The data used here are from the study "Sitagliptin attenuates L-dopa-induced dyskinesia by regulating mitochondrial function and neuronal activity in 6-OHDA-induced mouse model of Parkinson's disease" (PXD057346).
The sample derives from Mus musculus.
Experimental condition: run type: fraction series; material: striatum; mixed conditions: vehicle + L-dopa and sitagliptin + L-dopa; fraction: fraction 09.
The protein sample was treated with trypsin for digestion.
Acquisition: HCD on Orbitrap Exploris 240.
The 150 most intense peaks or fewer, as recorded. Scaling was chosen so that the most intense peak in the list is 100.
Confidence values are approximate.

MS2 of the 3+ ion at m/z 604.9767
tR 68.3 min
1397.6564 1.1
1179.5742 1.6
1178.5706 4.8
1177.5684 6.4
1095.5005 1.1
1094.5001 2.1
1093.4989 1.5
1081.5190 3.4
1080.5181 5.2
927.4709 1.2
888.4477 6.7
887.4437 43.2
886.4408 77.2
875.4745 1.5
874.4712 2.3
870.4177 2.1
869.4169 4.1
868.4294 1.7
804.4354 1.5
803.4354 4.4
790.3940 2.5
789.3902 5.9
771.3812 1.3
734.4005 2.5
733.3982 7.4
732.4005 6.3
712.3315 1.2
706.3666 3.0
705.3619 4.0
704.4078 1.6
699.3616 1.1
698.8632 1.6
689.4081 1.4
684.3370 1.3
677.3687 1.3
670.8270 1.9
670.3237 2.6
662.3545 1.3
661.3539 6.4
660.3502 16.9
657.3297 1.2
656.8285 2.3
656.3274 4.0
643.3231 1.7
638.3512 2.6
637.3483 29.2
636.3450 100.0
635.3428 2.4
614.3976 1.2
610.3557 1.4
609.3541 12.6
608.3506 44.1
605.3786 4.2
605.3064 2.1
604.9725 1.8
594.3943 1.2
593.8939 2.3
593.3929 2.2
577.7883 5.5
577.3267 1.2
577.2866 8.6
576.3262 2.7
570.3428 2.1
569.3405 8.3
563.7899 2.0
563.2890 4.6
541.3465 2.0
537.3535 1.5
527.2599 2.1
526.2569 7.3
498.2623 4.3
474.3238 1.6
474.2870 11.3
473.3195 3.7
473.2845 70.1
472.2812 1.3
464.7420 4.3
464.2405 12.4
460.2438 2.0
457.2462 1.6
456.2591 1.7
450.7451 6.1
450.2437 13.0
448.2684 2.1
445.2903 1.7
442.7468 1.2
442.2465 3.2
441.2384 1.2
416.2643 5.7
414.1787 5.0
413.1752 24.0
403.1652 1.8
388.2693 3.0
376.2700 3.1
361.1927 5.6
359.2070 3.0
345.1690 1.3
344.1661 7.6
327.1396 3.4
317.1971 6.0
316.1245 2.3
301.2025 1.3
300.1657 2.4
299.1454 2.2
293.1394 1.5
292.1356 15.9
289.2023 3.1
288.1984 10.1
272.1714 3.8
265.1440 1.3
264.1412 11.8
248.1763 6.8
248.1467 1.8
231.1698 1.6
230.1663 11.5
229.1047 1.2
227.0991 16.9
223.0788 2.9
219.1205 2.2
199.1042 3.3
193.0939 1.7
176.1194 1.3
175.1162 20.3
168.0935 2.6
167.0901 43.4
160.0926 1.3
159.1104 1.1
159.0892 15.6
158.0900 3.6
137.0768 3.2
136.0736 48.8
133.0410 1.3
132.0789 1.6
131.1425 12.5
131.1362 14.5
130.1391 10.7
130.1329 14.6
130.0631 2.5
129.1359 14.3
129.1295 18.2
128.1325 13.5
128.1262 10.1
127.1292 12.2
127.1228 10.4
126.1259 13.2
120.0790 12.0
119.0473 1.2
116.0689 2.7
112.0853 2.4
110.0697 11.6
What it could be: {"[+229.1629]-SVGYPH[+57.0215]PEWIWR": "90%"}
Elemental formula: C84[13C]4H122N21[15N]O20 | Calculated monoisotopic mass: 1811.9310 Da | Mass error: -12.5 ppm | Bond coverage: 11 of 11 | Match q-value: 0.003 | Protein match: Neuroplastin (Nptn, P97300) | Protein positions: 260-271 | Taxon: Mus musculus | Order taken from the database: none
Matched peaks: 110.07 (imm H), 112.09 (imm R-NH3), 126.13 (tag reporter), 127.12 (tag reporter), 127.13 (tag reporter), 128.13 (tag reporter), 128.13 (tag reporter), 129.13 (tag reporter), 129.14 (tag reporter), 130.13 (tag reporter), 130.14 (tag reporter), 131.14 (tag reporter), 131.14 (tag reporter), 136.07 (imm Y), 137.08 (imm Y 13C), 158.09 (y1-NH3), 159.09 (imm W), 160.09 (imm W 13C), 175.12 (y1), 176.12 (y1 13C), 199.10 (int. PE-CO), 227.10 (int. PE), 230.17 (intact tag), 231.17 (intact tag 13C), 264.14 (int. PH[+57.0215]-CO), 265.14 (int. PH[+57.0215]-CO 13C), 272.17 (int. WI-CO), 292.14 (int. PH[+57.0215]), 293.14 (int. PH[+57.0215] 13C), 300.17 (int. WI), 316.12 (int. EW), 317.20 (b1), 344.17 (y2-NH3), 345.17 (y2-NH3 13C), 361.19 (y2), 388.27 (a2), 413.18 (int. PEW), 414.18 (int. PEW 13C), 416.26 (b2), 445.29 (a3), 457.25 (y3-NH3), 464.24 (b6²⁺), 464.74 (b6²⁺ 13C), 473.28 (b3), 474.29 (b3 13C), 526.26 (int. PEWI), 527.26 (int. PEWI 13C), 577.29 (b8²⁺), 577.79 (b8²⁺ 13C), 604.97 (precursor³⁺), 605.31 (precursor³⁺ 13C), 608.35 (a4), 609.35 (a4 13C), 610.36 (a4 13C2), 636.35 (b4), 637.35 (b4 13C), 638.35 (b4 13C2), 643.32 (y4-NH3), 660.35 (y4), 661.35 (y4 13C), 662.35 (y4 13C2), 670.32 (b9²⁺), 670.83 (b9²⁺ 13C), 712.33 (int. PEWIW), 733.40 (b5), 734.40 (b5 13C), 771.38 (y5-H2O), 789.39 (y5), 790.39 (y5 13C), 868.43 (y6-H2O), 869.42 (y6-NH3), 870.42 (y6-NH3 13C), 886.44 (y6), 887.44 (y6 13C), 888.45 (y6 13C2), 927.47 (b6), 1080.52 (y7), 1081.52 (y7 13C), 1177.57 (y8), 1178.57 (y8 13C), 1179.57 (y8 13C2), 1397.66 (y10)